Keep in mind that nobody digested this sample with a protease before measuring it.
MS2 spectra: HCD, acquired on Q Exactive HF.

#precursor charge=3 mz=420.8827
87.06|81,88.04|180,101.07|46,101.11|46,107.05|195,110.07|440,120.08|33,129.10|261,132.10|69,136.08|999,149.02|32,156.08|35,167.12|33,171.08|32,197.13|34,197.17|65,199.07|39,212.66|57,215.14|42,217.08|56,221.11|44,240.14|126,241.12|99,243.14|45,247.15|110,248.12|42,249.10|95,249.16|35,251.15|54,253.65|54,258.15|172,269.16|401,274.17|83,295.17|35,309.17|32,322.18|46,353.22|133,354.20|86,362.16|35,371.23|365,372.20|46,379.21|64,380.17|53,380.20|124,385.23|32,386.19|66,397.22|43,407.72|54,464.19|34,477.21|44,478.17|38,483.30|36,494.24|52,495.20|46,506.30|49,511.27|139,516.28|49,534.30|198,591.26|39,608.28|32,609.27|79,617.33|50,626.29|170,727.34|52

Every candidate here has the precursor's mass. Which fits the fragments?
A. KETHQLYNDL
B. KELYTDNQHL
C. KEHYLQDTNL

Candidate B, KELYTDNQHL. Ion matches (b and y): 2 for A, 9 for B and 2 for C.

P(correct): 0.99
Ions assigned: imm Y (136.08), imm H (110.07), y2+ (269.16), b3+ (371.23), b4+ (534.30), imm D (88.04), b2+ (258.15), y5+ (626.29), y4+ (511.27), b3-H2O+ (353.22), b2-H2O+ (240.14), y3-NH3+ (380.20), b2-NH3+ (241.12), b3-NH3+ (354.20), imm N (87.06), y5-NH3+ (609.27), y1+ (132.10), y3-H2O+ (379.21), TD internal (217.08), y2-H2O+ (251.15), NQH internal (380.17), y6+ (727.34), y4-NH3+ (494.24), b5-H2O+ (617.33), a4+ (506.30), b4-H2O+ (516.28), DNQH internal (495.20), a1+ (101.11), imm Q (101.07), EL internal (243.14), y3+ (397.22), EL-CO internal (215.14), TD-H2O internal (199.07), y5-H2O+ (608.28), b5-H2O++ (309.17)